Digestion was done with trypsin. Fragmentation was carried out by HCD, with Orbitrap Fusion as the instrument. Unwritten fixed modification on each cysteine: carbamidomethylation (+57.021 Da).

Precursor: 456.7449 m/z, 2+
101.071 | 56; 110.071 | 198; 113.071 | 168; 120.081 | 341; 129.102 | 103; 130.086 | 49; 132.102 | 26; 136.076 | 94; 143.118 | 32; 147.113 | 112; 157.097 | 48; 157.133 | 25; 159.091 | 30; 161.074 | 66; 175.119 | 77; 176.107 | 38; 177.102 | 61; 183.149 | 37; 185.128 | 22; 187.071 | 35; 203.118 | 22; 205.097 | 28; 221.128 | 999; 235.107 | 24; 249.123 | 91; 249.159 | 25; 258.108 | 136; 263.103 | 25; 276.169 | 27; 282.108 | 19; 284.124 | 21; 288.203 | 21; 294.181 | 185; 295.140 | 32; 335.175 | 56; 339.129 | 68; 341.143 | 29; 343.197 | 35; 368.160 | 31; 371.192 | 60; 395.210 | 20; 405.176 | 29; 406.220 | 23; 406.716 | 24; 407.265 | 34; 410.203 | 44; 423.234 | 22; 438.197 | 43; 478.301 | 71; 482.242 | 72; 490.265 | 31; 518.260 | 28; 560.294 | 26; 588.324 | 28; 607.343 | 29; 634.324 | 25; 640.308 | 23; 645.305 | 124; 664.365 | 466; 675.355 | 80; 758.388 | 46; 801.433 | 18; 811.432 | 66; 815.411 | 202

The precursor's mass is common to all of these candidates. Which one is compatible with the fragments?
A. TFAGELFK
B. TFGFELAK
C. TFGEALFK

The answer is C. Match counts for b and y ions: 7 for A, 6 for B and 9 for C.

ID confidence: 99%
Marked peaks: 147.113 [y1+], 294.181 [y2+], 407.265 [y3+], 478.301 [y4+], 607.343 [y5+], 664.365 [y6+], 811.432 [y7+], 406.220 [y7++], 249.123 [b2+], 129.102 [y1-H2O+], 130.086 [y1-NH3+], 276.169 [y2-H2O+], 221.128 [a2+], 157.133 [internal AL-CO], 177.102 [internal FG-CO], 185.128 [internal AL], 187.071 [internal GE], 205.097 [internal FG], 258.108 [internal GEA], 371.192 [internal GEAL], 405.176 [internal FGEA], 120.081 [imm F]
Probable second peptide in the scan: VGIYFGMK (2+, m/z 457.74): 157.097 [b2+], 335.175 [y3+], 482.242 [y4+], 645.305 [y5+], 758.388 [y6+], 815.411 [y7+]